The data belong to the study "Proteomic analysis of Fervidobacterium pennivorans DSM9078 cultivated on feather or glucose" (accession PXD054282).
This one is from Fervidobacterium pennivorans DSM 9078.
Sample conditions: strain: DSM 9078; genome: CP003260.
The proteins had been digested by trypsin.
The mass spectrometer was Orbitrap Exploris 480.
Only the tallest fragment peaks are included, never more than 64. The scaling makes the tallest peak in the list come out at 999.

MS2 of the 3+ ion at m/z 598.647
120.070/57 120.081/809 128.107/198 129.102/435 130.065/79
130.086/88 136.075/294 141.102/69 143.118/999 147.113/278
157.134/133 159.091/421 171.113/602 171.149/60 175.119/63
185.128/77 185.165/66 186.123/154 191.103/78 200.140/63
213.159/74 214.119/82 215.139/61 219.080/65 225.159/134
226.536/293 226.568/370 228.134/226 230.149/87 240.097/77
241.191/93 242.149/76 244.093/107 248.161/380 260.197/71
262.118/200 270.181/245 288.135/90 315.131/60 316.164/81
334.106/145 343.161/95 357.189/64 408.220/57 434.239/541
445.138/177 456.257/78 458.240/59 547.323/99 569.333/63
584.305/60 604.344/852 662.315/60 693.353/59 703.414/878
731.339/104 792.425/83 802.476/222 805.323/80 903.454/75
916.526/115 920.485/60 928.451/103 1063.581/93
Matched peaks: 143.118 = a2, 703.414 = y6, 604.344 = y5, 120.081 = F immonium, 171.113 = b2, 434.239 = y3, 129.102 = y1-18, 159.091 = W immonium, 248.161 = y2, 147.113 = y1, 270.181 = b3, 228.134 = int VQ, 802.476 = y7, 262.118 = int FN, 186.123 = int NV-28, 334.106 = int DAM(ox), 916.526 = y8, 244.093 = int QD, 731.339 = b7, 928.451 = b9-64, 547.323 = y4, 343.161 = int VQD, 288.135 = int WT, 130.086 = y1-17, 230.149 = y2-18, 214.119 = int NV, 456.257 = int VGIW, 213.159 = int LV, 185.165 = int LV-28, 219.080 = int AM(ox), 357.189 = int GIW, 200.140 = int VQ-28, 584.305 = b6, 315.131 = int QDA, 458.240 = int GIWT
Best candidate: GLVQDAM(ox)FNVVGIWTK
Chance of being right: 0.99
Lower-ranked matches: none
PTMs: oxidation on M7
Chemical formula: C82H128N20O23S
Backbone bonds with an ion: 12 of 15
From protein: D-Lysine 5,6-aminomutase alpha subunit (Ferpe_0545, H9UAZ0)
Organism: Fervidobacterium pennivorans
Order not shown by the fragments: G1-L2, Q4-A6